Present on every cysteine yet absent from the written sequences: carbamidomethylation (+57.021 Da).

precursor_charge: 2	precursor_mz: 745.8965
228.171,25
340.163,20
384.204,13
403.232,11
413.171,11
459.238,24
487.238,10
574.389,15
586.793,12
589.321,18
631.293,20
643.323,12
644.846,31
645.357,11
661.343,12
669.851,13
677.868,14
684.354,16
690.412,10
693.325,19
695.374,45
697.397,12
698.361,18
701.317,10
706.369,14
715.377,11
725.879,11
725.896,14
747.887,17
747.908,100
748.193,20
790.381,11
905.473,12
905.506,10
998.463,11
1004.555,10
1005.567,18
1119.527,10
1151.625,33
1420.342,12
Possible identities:
  TTHFVTDDSIVKK: 0.99
Modified residues: none; Elemental formula: C66H107N17O22; Calculated mass: 1489.7777 Da; Precursor error: +0.5 ppm; Bond coverage: 6 of 12; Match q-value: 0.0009; Precursor neutral mass: 1489.778 Da; Residues whose order the peaks leave open: T6-D8, S9-K13
Assigned peaks: y12++ at 695.374 | y10+ at 1151.625 | y11++ at 644.846 | a4+ at 459.238 | b3+ at 340.163 | y5+ at 574.389 | int(HFV) at 384.204 | b4+ at 487.238 | y8+ at 905.506 | y9+ at 1004.555

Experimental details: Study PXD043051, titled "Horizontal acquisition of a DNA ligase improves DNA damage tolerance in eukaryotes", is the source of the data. organism=Adineta vaga. Sample details: material: whole animal soluble protein extract. The peptides come from proteins digested with trypsin. Note that the instrument was timsTOF Pro.